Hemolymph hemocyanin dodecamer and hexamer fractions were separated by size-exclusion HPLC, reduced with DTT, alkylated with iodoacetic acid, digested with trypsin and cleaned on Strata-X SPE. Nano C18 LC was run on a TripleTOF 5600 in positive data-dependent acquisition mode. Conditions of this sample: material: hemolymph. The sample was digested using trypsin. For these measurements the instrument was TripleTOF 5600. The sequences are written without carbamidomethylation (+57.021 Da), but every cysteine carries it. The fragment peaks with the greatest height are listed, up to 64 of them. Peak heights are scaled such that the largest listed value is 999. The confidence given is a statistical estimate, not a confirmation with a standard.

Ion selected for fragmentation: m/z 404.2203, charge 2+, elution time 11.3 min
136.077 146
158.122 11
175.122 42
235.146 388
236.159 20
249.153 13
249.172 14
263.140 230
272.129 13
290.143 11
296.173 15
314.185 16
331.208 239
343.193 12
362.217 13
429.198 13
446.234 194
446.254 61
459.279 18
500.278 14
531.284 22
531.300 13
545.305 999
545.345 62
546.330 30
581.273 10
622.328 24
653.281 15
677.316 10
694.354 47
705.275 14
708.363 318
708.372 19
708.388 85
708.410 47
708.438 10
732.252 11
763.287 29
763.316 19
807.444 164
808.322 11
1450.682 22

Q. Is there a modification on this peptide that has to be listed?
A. None to report.

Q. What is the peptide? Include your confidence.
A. VYVDGVR - 99%

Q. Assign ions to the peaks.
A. 136.08 Imm-Y | 175.12 y(1)+ | 235.15 a(2)+ | 263.14 b(2)+ | 314.19 y(3)-NH3+ | 331.21 y(3)+ | 446.23 y(4)+ | 545.31 y(5)+ | 708.37 y(6)+ | 807.44 p+

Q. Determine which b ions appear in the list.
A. b2.

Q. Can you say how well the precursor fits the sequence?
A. Taking 404.2216 as the calculated m/z, the error equals -3.2 ppm.